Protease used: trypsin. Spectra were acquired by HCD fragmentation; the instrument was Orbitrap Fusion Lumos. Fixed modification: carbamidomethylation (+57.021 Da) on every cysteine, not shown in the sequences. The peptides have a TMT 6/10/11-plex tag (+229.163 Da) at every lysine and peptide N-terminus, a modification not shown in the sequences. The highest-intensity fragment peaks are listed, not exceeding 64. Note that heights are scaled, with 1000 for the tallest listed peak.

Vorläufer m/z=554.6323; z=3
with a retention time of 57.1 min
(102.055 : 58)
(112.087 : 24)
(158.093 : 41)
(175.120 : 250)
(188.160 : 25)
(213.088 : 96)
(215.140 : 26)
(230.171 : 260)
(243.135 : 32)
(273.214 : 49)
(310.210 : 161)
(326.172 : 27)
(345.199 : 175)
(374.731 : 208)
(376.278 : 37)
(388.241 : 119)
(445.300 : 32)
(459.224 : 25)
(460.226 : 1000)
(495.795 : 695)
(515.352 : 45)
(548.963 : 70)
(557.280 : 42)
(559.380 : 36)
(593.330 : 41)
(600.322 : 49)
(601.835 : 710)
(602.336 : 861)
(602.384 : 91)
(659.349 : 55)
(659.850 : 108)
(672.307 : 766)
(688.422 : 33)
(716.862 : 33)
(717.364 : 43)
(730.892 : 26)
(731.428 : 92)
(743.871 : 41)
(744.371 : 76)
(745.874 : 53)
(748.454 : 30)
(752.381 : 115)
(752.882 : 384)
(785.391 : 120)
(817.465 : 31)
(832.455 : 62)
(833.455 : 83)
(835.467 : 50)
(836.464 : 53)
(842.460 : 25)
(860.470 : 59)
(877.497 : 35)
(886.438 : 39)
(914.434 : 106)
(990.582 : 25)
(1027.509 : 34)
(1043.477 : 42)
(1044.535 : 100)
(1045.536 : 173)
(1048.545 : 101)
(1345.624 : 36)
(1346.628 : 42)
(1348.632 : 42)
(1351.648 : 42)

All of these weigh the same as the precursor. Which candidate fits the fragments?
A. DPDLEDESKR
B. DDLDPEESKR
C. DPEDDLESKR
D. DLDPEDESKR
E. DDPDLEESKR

Answer: E

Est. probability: 99%
Peaks accounted for: 102.055 imm E, 112.087 imm R-NH3, 158.093 y(1)-NH3+, 175.120 y(1)+, 213.088 int. DP, 215.140 int. LE-CO, 230.171 cleaved tag, 243.135 int. LE, 310.210 y(3)++, 326.172 int. PDL, 345.199 b(1)+, 374.731 y(4)++, 445.300 int. SK, 460.226 b(2)+, 495.795 y(6)++, 515.352 y(2)-NH3+, 557.280 b(3)+, 601.835 y(8)++, 602.336 y(8)++ isotope, 602.384 y(3)-NH3+, 659.349 y(9)++, 672.307 b(4)+, 731.428 y(4)-NH3+, 748.454 y(4)+, 785.391 b(5)+, 860.470 y(5)-NH3+, 877.497 y(5)+, 886.438 a(6)+, 914.434 b(6)+, 990.582 y(6)+, 1043.477 b(7)+